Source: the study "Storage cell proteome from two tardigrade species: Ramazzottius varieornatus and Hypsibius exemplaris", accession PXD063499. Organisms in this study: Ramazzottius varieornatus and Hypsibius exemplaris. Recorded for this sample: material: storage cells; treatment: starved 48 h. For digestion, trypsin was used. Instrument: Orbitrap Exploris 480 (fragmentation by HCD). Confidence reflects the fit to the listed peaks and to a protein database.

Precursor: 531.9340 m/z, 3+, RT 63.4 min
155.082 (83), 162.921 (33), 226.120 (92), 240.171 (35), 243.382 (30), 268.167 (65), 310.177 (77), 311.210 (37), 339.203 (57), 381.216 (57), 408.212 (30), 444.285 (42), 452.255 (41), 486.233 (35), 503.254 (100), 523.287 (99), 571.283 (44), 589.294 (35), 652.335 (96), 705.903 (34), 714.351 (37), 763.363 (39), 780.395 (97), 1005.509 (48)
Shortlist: {"GPLAYSPQQEAAAYK": "high"}
Chemical formula: C72H108N18O23; Calculated monoisotopic mass: 1592.7835 Da; Share of listed intensity explained: 82%; Bonds covered: 10 of 14; Measured neutral mass: 1592.780 Da
Interpreted peaks:
155.08	b2
226.12	int(PQ)
240.17	a3
268.17	b3
310.18	y2
311.21	a4
339.20	b4
381.22	y3
452.26	y4
503.25	y9^2
523.29	y5
571.28	b6-18
589.29	b6
652.34	y6
763.36	y7-17
780.40	y7
1005.51	y9